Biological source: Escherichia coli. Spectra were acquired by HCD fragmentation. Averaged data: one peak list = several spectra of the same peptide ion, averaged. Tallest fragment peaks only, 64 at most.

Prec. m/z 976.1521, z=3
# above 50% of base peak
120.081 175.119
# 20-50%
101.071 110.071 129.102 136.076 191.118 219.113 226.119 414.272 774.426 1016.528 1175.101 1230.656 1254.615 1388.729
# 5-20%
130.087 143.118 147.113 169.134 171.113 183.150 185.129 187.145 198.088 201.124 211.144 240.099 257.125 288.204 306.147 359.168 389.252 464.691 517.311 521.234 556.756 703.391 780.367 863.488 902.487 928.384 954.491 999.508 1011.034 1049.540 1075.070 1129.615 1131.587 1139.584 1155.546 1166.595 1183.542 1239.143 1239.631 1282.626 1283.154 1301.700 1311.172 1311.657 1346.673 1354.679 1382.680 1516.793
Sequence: FASGSQAEQLAAVQQSATINQAWQTLR plus a sodium ion in place of a proton (+21.982 Da), site not determined 99%
Protein match: Co-chaperone protein HscB (hscB, P0A6L9)
Explained peaks:
m/z 120.081: F immonium
m/z 175.119: y1
m/z 191.118: a2
m/z 1016.528: y8
m/z 219.113: b2
m/z 1230.656: y10
m/z 101.071: Q immonium
m/z 1388.729: y12
m/z 1175.101: y21(2+)
m/z 774.426: y6
m/z 1301.700: y11
m/z 703.391: y5
m/z 1129.615: y9
m/z 1354.679: y25(2+)
m/z 1183.542: b12
m/z 1139.584: y20(2+)
m/z 1311.657: y24(2+) iso1
m/z 902.487: y7
m/z 185.129: internal-LA
m/z 1516.793: y13
m/z 1155.546: a12
m/z 1239.631: y22(2+) iso1
m/z 517.311: y4
m/z 288.204: y2
m/z 1311.172: y24(2+)
m/z 928.384: b9
m/z 171.113: internal-AV
m/z 389.252: y3
m/z 143.118: internal-AV-CO
m/z 1166.595: y21-NH3(2+)
m/z 999.508: y8-NH3
m/z 257.125: internal-QQ
m/z 1239.143: y22(2+)
m/z 306.147: b3